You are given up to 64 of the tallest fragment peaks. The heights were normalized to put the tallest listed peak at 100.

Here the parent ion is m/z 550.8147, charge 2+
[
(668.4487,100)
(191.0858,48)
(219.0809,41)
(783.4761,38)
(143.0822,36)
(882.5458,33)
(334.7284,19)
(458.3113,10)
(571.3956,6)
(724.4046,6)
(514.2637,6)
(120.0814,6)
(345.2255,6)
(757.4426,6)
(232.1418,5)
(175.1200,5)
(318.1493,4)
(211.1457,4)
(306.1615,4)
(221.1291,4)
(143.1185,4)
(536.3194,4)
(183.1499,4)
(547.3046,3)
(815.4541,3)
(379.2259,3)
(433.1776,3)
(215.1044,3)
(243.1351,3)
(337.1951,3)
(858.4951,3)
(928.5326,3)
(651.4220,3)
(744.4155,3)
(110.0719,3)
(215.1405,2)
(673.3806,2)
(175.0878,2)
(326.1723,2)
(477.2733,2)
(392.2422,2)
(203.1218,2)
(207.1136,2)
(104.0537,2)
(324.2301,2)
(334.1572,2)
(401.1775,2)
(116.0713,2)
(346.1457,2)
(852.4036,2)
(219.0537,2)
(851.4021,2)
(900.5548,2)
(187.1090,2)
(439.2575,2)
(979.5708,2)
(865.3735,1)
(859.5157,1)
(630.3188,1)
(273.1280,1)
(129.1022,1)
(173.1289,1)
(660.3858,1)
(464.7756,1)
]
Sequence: SMVDPLLIGR, almost certain
Formula: C48H85N13O14S | Calculated mass: 1099.6060 Da | Error: +8.1 ppm | Share of listed intensity explained: 71% | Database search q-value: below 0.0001 | Protein: Uncharacterized protein (C3Y92_04395, A0A4V0YQJ5) | Location: 192-201 | Neutral mass: 1099.615 Da | Order not shown by the fragments: S1-M2
Explained peaks:
[
(668.4487,100) [y6]
(191.0858,48) [a2]
(219.0809,41) [b2]
(783.4761,38) [y7]
(143.0822,36) [n/a]
(882.5458,33) [y8]
(334.7284,19) [y6^2+]
(458.3113,10) [y4]
(571.3956,6) [y5]
(724.4046,6) [n/a]
(514.2637,6) [n/a]
(120.0814,6) [n/a]
(345.2255,6) [y3]
(757.4426,6) [n/a]
(232.1418,5) [y2]
(175.1200,5) [y1]
(318.1493,4) [b3]
(211.1457,4) [PL internal]
(306.1615,4) [n/a]
(221.1291,4) [n/a]
(143.1185,4) [n/a]
(536.3194,4) [n/a]
(183.1499,4) [PL-CO internal]
(547.3046,3) [n/a]
(815.4541,3) [n/a]
(379.2259,3) [n/a]
(433.1776,3) [b4]
(215.1044,3) [VD internal]
(243.1351,3) [n/a]
(337.1951,3) [n/a]
(858.4951,3) [n/a]
(928.5326,3) [n/a]
(651.4220,3) [y6-NH3]
(744.4155,3) [n/a]
(110.0719,3) [n/a]
(215.1405,2) [n/a]
(673.3806,2) [n/a]
(175.0878,2) [n/a]
(326.1723,2) [DPL internal]
(477.2733,2) [n/a]
(392.2422,2) [y7^2+]
(203.1218,2) [n/a]
(207.1136,2) [n/a]
(104.0537,2) [imm. M]
(324.2301,2) [PLL internal]
(334.1572,2) [n/a]
(401.1775,2) [n/a]
(116.0713,2) [n/a]
(346.1457,2) [MVD internal]
(852.4036,2) [n/a]
(219.0537,2) [n/a]
(851.4021,2) [n/a]
(900.5548,2) [n/a]
(187.1090,2) [VD-CO internal]
(439.2575,2) [DPLL internal]
(979.5708,2) [n/a]
(865.3735,1) [n/a]
(859.5157,1) [n/a]
(630.3188,1) [n/a]
(273.1280,1) [n/a]
(129.1022,1) [n/a]
(173.1289,1) [n/a]
(660.3858,1) [n/a]
(464.7756,1) [n/a]
]
Likely also present: REDIPILAAHFLTR (3+), giving 401.18 b3; 514.26 b4; 536.32 y4; 673.38 y5; 724.40 b6; 744.42 y6; 815.45 y7

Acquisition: Sample details: material: cells; genotype: wild type; treatment: electron donor: methanol; dose: 20 mM; medium: sulfate basal medium with cobalt and vitamin B12; time: mid-exponential phase. Proteolysis was carried out with trypsin. The peptide ions were fragmented by HCD; the mass spectrometer was Orbitrap Exploris 480.